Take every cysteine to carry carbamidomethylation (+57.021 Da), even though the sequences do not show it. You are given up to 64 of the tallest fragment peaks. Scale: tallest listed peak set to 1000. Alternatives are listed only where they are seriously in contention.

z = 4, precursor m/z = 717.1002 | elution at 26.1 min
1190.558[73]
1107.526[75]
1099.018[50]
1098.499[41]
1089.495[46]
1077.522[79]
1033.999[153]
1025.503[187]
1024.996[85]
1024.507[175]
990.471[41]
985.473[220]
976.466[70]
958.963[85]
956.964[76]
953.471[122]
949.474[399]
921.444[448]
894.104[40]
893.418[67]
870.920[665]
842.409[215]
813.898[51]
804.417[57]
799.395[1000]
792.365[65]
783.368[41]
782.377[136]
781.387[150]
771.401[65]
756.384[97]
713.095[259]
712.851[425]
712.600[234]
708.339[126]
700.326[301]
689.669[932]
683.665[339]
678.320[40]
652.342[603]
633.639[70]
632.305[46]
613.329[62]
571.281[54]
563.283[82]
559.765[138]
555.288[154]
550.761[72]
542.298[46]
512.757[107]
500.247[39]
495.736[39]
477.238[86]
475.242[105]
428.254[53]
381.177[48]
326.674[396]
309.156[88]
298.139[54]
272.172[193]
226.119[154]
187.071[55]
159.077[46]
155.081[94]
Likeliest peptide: ADANKAEVPGATGGDSPHLQPAEPPGEPR (99%)
PTMs: none; Elemental formula: C121H189N37O44; Intensity explained: 83%; Neutral mass: 2864.372 Da; Residues the ladder does not order: A1-D2, A3-K5, S16-Q20, P21-A22, P25-E27, P28-R29
Peaks accounted for: 799.40 [b8], 689.67 [y21^3+], 870.92 [y17^2+], 652.34 [y6], 921.44 [y18^2+], 712.85 [precursor-H2O^4+ M+1], 949.47 [y9], 326.67 [y6^2+], 700.33 [b7], 713.10 [precursor-H2O^4+ M+2], 712.60 [precursor-H2O^4+], 985.47 [y20^2+], 842.41 [y16^2+], 272.17 [y2], 1025.50 [y21-H2O^2+ M+1], 1024.51 [b11], 226.12 [internal-QP], 555.29 [y5], 1034.00 [y21^2+], 781.39 [y7], 953.47 [b10], 512.76 [b11^2+], 475.24 [y9^2+], 756.38 [y14^2+], 155.08 [internal-PG], 477.24 [b10^2+], 1025.00 [y21-H2O^2+], 958.96 [b20^2+], 563.28 [b12^2+], 956.96 [y19^2+], 1107.53 [b23^2+], 976.47 [y20-H2O^2+], 771.40 [a8], 187.07 [b2], 571.28 [b6], 298.14 [internal-PAE], 428.25 [internal-KAEV], 813.90 [y15^2+], 1099.02 [b23-NH3^2+], 381.18 [internal-EPPG], 159.08 [a2], 500.25 [b5]

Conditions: Sample conditions: run type: standard. The peptide ions were fragmented by HCD. These are synthetic peptides, not a digest.